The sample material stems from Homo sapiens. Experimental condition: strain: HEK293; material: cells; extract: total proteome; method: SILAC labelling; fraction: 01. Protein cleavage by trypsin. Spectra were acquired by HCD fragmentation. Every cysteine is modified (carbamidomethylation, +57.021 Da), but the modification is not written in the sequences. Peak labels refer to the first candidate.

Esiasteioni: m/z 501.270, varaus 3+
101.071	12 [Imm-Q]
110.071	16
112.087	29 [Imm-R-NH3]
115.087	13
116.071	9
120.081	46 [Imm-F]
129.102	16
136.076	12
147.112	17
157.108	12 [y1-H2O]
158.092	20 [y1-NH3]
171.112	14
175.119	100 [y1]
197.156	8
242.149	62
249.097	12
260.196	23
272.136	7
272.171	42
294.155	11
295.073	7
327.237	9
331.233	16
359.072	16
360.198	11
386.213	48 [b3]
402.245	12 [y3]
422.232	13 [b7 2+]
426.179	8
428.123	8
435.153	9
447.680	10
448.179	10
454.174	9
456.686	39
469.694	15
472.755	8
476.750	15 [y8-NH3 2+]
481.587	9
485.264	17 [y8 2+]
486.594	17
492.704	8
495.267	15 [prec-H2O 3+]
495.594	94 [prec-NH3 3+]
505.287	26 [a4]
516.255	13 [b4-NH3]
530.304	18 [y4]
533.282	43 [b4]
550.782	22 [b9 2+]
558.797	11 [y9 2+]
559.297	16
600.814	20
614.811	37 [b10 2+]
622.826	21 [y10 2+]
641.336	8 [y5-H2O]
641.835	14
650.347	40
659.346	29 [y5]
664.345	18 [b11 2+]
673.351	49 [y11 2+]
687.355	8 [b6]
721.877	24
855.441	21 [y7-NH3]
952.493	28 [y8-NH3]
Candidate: RTQFPGREQQVR
Assignment confidence: very strong, 99%
PTMs: none; Monoisotopic mass: 1500.7910 Da; Share of listed intensity explained: 57%; Cleavages seen: 10 of 11; Taxon: Homo sapiens; Residues the ladder does not order: P5-G6